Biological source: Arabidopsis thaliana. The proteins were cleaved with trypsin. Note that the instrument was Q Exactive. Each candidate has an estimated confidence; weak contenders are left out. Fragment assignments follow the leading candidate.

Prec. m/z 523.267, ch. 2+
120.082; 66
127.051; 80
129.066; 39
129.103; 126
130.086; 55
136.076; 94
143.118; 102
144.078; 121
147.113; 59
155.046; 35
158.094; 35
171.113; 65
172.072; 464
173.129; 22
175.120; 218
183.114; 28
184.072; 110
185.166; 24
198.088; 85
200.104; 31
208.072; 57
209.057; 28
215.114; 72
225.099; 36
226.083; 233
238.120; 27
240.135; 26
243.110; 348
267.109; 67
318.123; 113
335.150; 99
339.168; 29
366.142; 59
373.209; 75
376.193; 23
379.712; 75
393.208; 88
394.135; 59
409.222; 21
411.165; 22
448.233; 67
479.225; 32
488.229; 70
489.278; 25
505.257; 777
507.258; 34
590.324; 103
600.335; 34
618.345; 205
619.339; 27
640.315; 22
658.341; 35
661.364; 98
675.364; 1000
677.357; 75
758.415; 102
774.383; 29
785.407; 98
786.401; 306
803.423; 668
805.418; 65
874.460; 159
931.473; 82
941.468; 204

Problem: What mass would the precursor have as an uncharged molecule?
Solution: 1044.519 Da, where the mass equals 2 times (m/z − 1.00728).

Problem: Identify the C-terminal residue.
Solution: Arginine, symbol R.

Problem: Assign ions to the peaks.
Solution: 129.066: int. GA; 143.118: int. GI-CO; 144.078: a_2; 155.046: b_2-NH3; 158.094: y_1-NH3; 171.113: int. GI; 172.072: b_2; 175.120: y_1; 200.104: int. AQ; 215.114: a_3; 225.099: b_3-H2O; 226.083: b_3-NH3; 243.110: b_3; 318.123: y_2-NH3; 335.150: y_2; 411.165: b_5-NH3; 448.233: y_3; 488.229: y_4-NH3; 505.257: y_4; 618.345: y_5; 658.341: y_6-NH3; 675.364: y_6; 786.401: y_7-NH3; 803.423: y_7; 874.460: y_8; 931.473: y_9

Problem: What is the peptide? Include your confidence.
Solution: {"NGAQGIGLC(+57.02)R": "99%"}

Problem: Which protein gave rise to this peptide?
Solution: Pyruvate, phosphate dikinase 1, chloroplastic (PPDK, O23404), residues 642 to 651; the same sequence is also encoded elsewhere (other genes: 3).

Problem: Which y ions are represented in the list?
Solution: y1, y2, y3, y4, y5, y6, y7, y8 and y9.

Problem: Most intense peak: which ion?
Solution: m/z 675.364: y_6, the last 6 residues (GIGLCR), charge 1+.

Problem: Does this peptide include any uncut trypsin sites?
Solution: No missed sites.